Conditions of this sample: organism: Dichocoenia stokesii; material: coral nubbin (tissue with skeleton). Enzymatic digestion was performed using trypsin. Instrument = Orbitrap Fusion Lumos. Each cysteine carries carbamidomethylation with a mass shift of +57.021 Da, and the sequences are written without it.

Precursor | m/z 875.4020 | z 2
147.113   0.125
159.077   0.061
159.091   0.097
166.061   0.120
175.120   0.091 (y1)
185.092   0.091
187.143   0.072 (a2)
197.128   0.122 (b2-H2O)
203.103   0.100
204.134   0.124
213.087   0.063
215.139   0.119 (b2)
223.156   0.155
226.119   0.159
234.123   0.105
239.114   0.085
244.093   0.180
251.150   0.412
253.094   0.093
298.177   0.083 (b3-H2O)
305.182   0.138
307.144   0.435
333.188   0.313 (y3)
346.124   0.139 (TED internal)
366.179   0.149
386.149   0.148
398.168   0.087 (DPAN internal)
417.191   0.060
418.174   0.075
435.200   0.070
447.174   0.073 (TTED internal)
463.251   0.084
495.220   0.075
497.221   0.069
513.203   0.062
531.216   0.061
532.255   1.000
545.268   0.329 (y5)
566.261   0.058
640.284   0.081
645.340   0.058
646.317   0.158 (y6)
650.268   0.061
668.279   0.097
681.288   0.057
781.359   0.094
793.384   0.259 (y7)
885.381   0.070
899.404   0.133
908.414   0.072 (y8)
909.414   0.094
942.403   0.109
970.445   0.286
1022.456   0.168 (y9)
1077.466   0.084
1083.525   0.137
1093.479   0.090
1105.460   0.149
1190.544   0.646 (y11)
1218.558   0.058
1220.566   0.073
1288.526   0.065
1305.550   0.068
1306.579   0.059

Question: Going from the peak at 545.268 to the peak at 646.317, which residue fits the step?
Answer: With a residue mass of 101.048, threonine (T) matches the gap of 101.049.

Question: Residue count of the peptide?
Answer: 16 residues long.

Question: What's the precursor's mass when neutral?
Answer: (m/z − 1.00728) × 2 = 1748.789 Da.

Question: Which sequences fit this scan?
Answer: {"ITTEDPANN[Deamidated]FTPDTGR": "strong, 95%"}

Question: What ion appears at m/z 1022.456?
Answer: m/z 1022.456 is identified as y9, representing the last 9 residues (NNFTPDTGR), charge 1+.